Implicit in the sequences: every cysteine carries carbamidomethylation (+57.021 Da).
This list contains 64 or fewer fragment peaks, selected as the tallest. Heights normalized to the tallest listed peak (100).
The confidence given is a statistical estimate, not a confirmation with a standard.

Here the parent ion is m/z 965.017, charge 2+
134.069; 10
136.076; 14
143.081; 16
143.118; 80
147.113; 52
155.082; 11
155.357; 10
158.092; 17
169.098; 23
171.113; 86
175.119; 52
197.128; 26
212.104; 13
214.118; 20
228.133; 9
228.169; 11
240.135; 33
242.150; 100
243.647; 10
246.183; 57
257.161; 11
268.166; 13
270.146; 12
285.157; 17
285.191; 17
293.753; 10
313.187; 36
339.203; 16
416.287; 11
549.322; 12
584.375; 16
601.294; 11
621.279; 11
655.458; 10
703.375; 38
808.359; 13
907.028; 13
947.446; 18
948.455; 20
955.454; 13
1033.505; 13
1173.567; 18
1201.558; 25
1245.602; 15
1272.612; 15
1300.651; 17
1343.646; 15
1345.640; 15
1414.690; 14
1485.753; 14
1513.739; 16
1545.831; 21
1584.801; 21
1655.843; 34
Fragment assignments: 136.08 -> immonium Y; 143.08 -> int(AA); 143.12 -> a_2; 147.11 -> y_1; 155.08 -> int(PG); 169.10 -> int(AP); 171.11 -> b_2; 214.12 -> int(AAA); 228.17 -> y_2-H2O; 240.14 -> int(APA); 242.15 -> b_3; 246.18 -> y_2; 285.19 -> a_4; 313.19 -> b_4; 339.20 -> int(PAAV); 416.29 -> y_4; 584.38 -> y_6; 1033.51 -> b_11; 1345.64 -> b_15; 1485.75 -> a_17; 1513.74 -> b_17
Proposed sequence: AVAAAGDYTGRPGSAPAAVVK
ID confidence: 0.99
From protein: Flagellar associated protein (CHLRE_05g245701v5, A0A2K3DS96); Protein positions: 551-571; Organism: Chlamydomonas reinhardtii; Observed mass: 1928.019 Da

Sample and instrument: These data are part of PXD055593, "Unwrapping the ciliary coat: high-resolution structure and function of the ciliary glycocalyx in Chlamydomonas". Sample origin: Chlamydomonas reinhardtii. The sample: strain: M32; genotype: wild type; material: isolated cilia. Proteolysis: trypsin. Instrument: Q Exactive HF; fragmentation: HCD.